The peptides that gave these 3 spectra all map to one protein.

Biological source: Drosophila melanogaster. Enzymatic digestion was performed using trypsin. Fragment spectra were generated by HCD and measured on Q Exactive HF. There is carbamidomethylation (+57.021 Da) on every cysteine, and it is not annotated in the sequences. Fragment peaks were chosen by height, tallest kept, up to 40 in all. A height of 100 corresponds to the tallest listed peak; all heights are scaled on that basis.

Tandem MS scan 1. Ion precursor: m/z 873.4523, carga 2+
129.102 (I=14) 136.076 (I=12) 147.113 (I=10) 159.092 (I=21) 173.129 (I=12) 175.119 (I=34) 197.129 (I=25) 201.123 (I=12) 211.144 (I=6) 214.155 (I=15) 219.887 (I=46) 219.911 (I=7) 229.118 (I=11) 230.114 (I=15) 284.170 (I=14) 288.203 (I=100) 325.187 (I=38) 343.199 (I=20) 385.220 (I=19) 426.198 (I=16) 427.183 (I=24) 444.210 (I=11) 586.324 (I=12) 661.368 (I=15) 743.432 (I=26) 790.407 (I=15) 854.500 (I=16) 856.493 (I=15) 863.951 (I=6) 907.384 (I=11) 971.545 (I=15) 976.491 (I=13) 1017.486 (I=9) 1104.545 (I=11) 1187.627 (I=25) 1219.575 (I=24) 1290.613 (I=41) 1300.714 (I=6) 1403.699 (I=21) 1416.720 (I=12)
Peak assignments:
y10: 1290.613
b3-H2O: 325.187
b2-H2O: 197.129
y9: 1219.575
y11: 1403.699
imm. W: 159.092
b3: 343.199
y3: 385.220
y5: 661.368
y6: 790.407
y1-H2O: 129.102
y2: 284.170
y7: 976.491
imm. Y: 136.076
y8: 1104.545
y1: 147.113
Peptide: LTQIADQWEYLTHK
Assignment confidence: 90%

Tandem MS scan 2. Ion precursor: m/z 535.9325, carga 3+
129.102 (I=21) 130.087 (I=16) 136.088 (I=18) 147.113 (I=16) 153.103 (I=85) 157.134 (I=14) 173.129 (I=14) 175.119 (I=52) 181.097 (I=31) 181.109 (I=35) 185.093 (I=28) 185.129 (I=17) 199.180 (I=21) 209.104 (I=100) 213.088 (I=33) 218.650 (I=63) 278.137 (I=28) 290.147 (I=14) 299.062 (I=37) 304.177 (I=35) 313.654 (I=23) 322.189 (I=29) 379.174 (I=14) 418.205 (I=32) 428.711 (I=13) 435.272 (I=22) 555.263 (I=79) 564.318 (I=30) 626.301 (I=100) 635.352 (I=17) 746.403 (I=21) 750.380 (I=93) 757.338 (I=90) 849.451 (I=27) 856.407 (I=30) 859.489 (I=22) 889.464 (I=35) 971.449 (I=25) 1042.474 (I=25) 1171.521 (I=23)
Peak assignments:
b2: 209.104
y5: 626.301
b7: 750.380
y6: 757.338
y4: 555.263
y1: 175.119
a2: 181.109
b3-H2O: 304.177
y3: 418.205
y7: 856.407
b5: 564.318
b3: 322.189
y4^2+: 278.137
b8: 849.451
y8: 971.449
y9: 1042.474
y10: 1171.521
y5^2+: 313.654
b4: 435.272
int AL: 185.129
b6: 635.352
y2: 290.147
y6^2+: 379.174
int AL-CO: 157.134
y7^2+: 428.711
Peptide: HALLEADVMAHQDR
Assignment confidence: 99%

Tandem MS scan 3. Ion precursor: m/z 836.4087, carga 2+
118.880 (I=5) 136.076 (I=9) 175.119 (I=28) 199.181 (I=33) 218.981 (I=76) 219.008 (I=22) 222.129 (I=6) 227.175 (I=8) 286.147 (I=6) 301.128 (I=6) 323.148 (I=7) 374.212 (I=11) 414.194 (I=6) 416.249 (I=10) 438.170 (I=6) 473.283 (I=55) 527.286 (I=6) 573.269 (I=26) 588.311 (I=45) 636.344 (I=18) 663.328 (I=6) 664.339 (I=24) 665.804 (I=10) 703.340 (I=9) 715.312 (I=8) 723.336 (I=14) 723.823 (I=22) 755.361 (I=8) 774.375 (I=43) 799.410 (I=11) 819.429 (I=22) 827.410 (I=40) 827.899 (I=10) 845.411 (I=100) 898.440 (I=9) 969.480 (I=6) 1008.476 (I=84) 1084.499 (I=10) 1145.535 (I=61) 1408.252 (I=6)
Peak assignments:
y8: 845.411
y9: 1008.476
y10: 1145.535
y4: 473.283
y5: 588.311
y7: 774.375
b7: 827.410
a2: 199.181
y1: 175.119
y10^2+: 573.269
b6: 664.339
a6: 636.344
a7: 799.410
y3: 374.212
precursor-NH3^2+: 827.899
y12^2+: 665.804
b10: 1084.499
b8: 898.440
imm. Y: 136.076
y6: 703.340
b2: 227.175
int GQH: 323.148
b9: 969.480
y2-NH3: 286.147
int DGQH: 438.170
int HY: 301.128
b5: 527.286
Peptide: LIDGQHYAADDVAQR
Assignment confidence: 99%

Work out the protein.
Spectrin alpha chain (alpha-Spec, P13395).